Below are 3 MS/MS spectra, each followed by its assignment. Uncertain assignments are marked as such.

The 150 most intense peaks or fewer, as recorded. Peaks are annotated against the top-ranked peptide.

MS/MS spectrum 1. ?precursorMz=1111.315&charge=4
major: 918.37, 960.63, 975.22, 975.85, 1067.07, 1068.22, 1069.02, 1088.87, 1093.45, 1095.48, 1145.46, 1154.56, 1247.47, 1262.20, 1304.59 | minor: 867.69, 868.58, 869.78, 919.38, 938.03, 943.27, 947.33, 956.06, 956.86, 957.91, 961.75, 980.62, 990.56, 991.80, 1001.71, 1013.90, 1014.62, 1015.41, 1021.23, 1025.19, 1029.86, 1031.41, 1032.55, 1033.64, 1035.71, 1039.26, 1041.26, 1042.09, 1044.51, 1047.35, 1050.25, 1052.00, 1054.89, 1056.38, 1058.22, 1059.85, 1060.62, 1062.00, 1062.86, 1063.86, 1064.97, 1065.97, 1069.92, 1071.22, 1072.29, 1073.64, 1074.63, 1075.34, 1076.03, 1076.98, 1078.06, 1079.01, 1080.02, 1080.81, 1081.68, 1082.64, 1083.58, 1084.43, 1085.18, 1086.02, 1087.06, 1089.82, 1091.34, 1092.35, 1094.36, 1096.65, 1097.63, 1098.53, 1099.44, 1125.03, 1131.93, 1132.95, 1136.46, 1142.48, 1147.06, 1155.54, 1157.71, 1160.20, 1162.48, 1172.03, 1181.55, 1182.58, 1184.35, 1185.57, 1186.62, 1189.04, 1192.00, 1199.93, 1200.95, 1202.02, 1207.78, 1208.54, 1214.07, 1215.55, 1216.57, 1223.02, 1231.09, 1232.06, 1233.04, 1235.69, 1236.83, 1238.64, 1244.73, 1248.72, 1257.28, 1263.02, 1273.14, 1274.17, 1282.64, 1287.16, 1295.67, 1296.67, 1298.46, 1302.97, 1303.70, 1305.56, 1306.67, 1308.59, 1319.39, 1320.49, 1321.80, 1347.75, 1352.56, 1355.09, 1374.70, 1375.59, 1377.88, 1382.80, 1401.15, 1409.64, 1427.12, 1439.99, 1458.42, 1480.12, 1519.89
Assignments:
975.85 y18^2
1282.64 y23^2
1382.80 y25^2 +AE
1032.55 b9
1097.63 b20^2
1154.56 b21^2 +L
1247.47 b22^2 +W
1304.59 b23^2 +N(+0.98)
1033.64 b9 13C
Suggested sequence: RPASNMDPYVVTSM(+15.99)IAETTILWN(+0.98)PPTETENVVKPINKPTA 0.20 / RPASNMDPYVVTSM(+15.99)IAETTILWNPPTETEN(+0.98)VVKPINKPTA 0.20 / RPASNM(+15.99)DPYVVTSMIAETTILWNPPTETEN(+0.98)VVKPINKPTA 0.15 / RPASNMDPYVVTSM(+15.99)IAETTILWNPPTETENVVKPIN(+0.98)KPTA 0.05

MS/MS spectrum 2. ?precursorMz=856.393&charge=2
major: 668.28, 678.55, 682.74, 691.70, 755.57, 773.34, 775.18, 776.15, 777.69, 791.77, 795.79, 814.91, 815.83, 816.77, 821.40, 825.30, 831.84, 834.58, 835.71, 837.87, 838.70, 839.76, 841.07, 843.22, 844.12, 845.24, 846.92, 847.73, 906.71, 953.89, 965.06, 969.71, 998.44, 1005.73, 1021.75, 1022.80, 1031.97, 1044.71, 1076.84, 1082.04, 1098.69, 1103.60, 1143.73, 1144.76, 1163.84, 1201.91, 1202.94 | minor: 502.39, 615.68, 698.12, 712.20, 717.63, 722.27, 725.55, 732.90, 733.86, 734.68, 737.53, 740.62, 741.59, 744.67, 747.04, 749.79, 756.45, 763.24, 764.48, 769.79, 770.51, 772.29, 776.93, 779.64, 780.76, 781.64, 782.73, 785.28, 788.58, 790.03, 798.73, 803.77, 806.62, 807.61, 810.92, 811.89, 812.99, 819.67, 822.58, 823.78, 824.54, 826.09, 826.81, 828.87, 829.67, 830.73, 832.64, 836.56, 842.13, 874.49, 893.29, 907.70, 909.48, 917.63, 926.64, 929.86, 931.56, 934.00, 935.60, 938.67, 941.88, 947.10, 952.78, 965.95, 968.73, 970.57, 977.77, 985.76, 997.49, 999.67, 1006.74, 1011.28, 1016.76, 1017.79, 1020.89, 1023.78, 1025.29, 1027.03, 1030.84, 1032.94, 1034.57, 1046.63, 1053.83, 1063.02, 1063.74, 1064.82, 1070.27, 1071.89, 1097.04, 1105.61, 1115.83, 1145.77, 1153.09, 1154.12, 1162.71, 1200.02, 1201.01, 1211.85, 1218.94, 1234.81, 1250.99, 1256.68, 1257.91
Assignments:
678.55 y6
777.69 y7 +V
906.71 y8 +E
1005.73 y9 +V
1076.84 y10 +A
1163.84 y11 +S
755.57 y15^2
935.60 b10
1034.57 b11 +V
1105.61 b12 +A
907.70 y8 13C
1006.74 y9 13C
Suggested sequence: DSSN(+0.98)GSSAVEVAEGFVR 0.40

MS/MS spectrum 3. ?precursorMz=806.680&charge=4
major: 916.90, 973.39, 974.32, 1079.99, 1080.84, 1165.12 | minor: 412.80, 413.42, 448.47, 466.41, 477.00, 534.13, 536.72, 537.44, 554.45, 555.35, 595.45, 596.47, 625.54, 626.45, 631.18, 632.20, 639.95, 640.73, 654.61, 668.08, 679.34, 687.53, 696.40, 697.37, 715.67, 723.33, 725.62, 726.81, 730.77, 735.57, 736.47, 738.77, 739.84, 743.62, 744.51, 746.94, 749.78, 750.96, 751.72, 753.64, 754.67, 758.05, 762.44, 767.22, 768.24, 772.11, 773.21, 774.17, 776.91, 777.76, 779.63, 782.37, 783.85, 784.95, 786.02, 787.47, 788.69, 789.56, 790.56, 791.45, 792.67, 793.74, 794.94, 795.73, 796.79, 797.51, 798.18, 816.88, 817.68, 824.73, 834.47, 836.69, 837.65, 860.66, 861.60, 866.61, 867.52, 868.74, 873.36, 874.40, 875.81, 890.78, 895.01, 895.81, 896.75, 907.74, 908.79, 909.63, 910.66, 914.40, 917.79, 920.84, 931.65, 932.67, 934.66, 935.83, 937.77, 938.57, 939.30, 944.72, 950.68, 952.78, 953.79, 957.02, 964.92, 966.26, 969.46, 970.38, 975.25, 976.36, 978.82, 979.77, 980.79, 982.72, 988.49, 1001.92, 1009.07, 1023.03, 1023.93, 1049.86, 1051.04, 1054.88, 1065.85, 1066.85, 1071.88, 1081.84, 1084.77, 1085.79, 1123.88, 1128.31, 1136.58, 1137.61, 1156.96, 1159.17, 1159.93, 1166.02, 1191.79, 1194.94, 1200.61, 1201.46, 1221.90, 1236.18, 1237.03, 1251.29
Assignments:
723.33 y6
816.88 y15^2
873.36 y16^2 +L
916.90 y17^2 +S
973.39 y18^2 +L
1023.03 y19^2 +V
1079.99 y20^2 +N
1136.58 y21^2 +I
1165.12 y22^2 +G
1200.61 y23^2 +A
1236.18 y24^2 +A
796.79 b17^2
787.47 b17-H2O^2
Suggested sequence: QAVIAAAQAAGINVLSLMN(+0.98)EHAAAALQYGIDK 0.70

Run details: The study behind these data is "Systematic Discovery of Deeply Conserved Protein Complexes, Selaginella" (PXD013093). The origin of the sample is Selaginella moellendorffii. The protein sample was treated with trypsin for digestion. Source instrument: Orbitrap Fusion Lumos. Fragments were measured at unit resolution, so match them within 0.5 m/z.